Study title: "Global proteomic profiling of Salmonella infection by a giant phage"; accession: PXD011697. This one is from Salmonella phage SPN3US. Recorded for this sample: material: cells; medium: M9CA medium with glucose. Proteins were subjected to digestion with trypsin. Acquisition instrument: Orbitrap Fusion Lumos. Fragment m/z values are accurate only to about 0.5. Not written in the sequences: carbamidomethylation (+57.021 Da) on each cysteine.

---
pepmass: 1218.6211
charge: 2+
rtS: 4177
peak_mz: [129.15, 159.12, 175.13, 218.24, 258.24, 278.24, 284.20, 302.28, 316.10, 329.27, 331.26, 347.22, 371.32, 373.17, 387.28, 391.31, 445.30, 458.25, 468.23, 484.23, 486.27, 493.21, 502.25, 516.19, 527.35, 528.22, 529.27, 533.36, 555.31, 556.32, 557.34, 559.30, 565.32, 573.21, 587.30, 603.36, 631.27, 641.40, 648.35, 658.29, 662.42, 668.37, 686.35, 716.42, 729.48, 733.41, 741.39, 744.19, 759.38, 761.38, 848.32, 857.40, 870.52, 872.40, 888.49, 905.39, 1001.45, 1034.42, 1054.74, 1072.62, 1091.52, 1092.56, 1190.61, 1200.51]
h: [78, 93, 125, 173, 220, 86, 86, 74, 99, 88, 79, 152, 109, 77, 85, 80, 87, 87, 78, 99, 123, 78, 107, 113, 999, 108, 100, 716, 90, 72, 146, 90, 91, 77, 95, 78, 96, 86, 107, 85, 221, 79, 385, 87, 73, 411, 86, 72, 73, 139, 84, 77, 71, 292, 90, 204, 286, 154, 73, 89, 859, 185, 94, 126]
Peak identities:
y5+ 527.35
y10+ 1091.52
a7+ 733.41
b3+ 258.24
y10+ M+1 1092.56
b7+ 761.38
y1+ 175.13
b5-H2O+ 516.19
b4+ 371.32
y5+ M+1 528.22
b6+ 648.35
b6-NH3+ 631.27
y11+ 1190.61
y3+ 331.26
y7+ 729.48
First choice: TGVLYNINGQWVPHQSDPVGVR
P(correct): 99%
Molecular formula: C109H166N32O32
Bond coverage: 10 of 21
Source protein: Virion structural protein (SPN3US_0171, G5DER4)
Residues: 145-166
Neutral mass: 2435.228 Da
Residues the ladder does not order: T1-V3, Y5-N6, N8-W11, P13-Q15, S16-D17, P18-V19, G20-V21